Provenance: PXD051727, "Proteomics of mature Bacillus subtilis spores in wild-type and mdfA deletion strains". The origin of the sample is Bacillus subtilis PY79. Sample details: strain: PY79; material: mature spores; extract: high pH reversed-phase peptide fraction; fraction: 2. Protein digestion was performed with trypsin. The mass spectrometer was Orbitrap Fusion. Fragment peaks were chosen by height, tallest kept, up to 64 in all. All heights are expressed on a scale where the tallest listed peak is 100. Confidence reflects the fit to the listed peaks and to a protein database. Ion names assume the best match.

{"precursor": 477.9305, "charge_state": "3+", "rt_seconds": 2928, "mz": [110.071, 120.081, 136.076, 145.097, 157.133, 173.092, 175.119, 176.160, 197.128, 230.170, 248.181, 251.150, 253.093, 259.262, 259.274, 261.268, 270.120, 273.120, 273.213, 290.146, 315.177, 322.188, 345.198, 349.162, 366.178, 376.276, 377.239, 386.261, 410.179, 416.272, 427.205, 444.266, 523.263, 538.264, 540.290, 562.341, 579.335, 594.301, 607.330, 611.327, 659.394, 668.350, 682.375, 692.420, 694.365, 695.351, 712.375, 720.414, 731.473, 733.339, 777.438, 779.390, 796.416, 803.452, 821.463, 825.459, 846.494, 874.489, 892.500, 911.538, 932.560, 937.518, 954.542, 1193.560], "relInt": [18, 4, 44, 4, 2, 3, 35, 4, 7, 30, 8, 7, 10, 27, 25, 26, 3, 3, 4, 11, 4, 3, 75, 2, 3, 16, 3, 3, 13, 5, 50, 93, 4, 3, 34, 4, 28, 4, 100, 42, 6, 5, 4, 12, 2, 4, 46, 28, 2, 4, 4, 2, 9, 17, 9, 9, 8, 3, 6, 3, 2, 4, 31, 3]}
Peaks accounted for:
  607.330 b3
  444.266 b2
  345.198 b1
  427.205 y3
  712.375 y6
  136.076 imm. Y
  611.327 y5
  175.119 y1
  540.290 y4
  230.170 tag ion
  720.414 b4
  579.335 a3
  110.071 imm. H
  803.452 b5-18
  410.179 y3-17
  692.420 a4
  290.146 y2
  253.093 internal-HD
  821.463 b5
  825.459 y7
  251.150 internal-LH
  892.500 b6
  416.272 a2
  695.351 y6-17
  523.263 y4-17
  594.301 y5-17
  145.097 internal-TA-28
  322.188 internal-ALH
  173.092 internal-TA
  366.178 internal-LHD
  874.489 b6-18
  273.120 y2-17
  694.365 y6-18
Plausible peptides:
- (+229.16)-N(+0.98)VYLTALHDR - firm
Chemical formula: C61[13C]4H103N16[15N]O19
Calculated mass: 1430.7721 Da
Intensity explained: 77%
Bonds covered: 9 of 9
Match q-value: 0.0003
Protein: NAD-dependent malic enzyme 3 (malS, O34389)
Protein's organism: Bacillus subtilis
Measured neutral mass: 1430.770 Da
Residues the ladder does not order: none